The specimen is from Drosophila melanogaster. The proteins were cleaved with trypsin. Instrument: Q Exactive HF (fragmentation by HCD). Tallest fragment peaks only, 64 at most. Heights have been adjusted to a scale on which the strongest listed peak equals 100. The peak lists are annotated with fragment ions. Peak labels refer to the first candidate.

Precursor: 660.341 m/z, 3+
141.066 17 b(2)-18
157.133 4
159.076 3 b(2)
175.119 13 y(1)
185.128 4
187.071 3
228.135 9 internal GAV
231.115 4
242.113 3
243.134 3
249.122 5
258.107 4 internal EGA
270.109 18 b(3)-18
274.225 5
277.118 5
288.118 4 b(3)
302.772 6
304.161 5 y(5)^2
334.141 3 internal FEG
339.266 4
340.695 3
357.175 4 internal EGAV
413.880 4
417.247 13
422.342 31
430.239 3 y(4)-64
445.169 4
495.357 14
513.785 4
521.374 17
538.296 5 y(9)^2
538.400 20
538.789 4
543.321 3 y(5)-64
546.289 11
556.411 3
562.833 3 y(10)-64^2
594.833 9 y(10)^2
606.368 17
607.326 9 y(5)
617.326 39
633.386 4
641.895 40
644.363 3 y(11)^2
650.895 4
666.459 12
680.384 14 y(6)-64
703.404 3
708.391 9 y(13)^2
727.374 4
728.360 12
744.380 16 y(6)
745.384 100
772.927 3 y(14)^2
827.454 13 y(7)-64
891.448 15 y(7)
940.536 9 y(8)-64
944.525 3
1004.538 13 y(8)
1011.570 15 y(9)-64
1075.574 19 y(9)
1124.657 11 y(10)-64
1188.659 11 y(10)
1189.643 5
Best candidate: GTEFEGAVIALFHLM(ox)ATR
Assignment confidence: 0.99
PTMs: oxidation on M15; Theoretical neutral mass: 1977.9982 Da; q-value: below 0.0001; Precursor neutral mass: 1978.001 Da; Order not shown by the fragments: G1-T2, G6-A7, L14-T17